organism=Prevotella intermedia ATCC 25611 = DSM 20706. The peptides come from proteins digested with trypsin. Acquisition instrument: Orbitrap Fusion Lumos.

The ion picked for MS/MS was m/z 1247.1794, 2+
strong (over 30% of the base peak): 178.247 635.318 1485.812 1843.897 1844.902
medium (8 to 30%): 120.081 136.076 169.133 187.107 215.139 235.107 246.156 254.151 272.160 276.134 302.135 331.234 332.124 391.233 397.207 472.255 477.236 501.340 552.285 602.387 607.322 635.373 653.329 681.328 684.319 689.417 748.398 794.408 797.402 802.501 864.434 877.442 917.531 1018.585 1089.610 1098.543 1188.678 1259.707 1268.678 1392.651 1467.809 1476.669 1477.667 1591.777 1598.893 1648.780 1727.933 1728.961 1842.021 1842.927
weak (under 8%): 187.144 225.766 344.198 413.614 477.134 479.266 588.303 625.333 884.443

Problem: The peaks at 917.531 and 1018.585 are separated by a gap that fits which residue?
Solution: Gap 101.054: threonine (T), residue mass 101.048.

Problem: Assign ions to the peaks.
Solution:
mz,ion
331.234,y(3) +IAK
501.340,y(5) +GI
602.387,y(6) +T
689.417,y(7) +S
802.501,y(8) +L
917.531,y(9) +D
1018.585,y(10) +T
1089.610,y(11) +A
1188.678,y(12) +V
1259.707,y(13) +A
1485.812,y(15) +PE
1598.893,y(16) +L
1727.933,y(17) +E
215.139,b(2) +TL
272.160,b(3) +G
653.329,b(6) +FAY
1467.809,y(15)-H2O
254.151,b(3)-H2O
472.255,b(5)-H2O
635.318,b(6)-H2O
748.398,b(7)-H2O
877.442,b(8)-H2O
187.144,a(2)
625.333,a(6)
235.107,internal AY
276.134,internal GFA
397.207,internal PEAV
477.236,internal AYLE
120.081,F immonium
136.076,Y immonium

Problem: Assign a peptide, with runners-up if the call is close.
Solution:
#1 TLGFAYLELPEAVATDLSTGIIAK, high, 99%

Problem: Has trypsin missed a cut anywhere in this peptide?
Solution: No site was missed.

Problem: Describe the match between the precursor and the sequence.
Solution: Theory gives m/z 1247.1780; the error is then +1.1 ppm.

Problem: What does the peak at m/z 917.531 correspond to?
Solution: The ion y(9) accounts for m/z 917.531: the last 9 residues (DLSTGIIAK), charge 1+.

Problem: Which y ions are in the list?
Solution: y3, y5, y6, y7, y8, y9, y10, y11, y12, y13, y15, y16 and y17.